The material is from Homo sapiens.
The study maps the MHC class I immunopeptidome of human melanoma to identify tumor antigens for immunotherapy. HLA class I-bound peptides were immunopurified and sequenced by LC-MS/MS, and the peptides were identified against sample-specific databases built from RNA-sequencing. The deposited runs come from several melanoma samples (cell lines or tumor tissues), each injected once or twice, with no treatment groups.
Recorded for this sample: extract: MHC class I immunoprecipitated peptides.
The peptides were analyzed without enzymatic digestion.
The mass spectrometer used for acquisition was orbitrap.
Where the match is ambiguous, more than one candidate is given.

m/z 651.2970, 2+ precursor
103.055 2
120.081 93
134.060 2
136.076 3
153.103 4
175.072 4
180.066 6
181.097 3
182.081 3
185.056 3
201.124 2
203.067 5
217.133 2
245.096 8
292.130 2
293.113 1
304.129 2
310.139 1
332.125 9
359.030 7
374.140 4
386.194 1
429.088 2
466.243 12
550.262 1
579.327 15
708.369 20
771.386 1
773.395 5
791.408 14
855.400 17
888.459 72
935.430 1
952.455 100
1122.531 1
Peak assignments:
  182.08 y1 +Y
  310.14 y2 +Q
  466.24 y3 +R
  579.33 y4 +I
  708.37 y5 +E
  855.40 y6 +M(+15.99)
  952.46 y7 +P
  550.26 y8^2+ +F
  203.07 b2 +DS
  292.13 y2-H2O
  293.11 y2-NH3
  791.41 y6-CH4SO
  888.46 y7-CH4SO
  935.43 y7-NH3
  185.06 b2-H2O
  332.13 b3-H2O
  175.07 a2
  245.10 internal-PM(+15.99)
  374.14 internal-PM(+15.99)E
  771.39 internal-PM(+15.99)EIRQ
  120.08 immonium F
  136.08 immonium Y
Sequence: DSFPM(+15.99)EIRQY
Confidence in the match: 99%
Alternative assignments: none close
Mods: oxidation on M5; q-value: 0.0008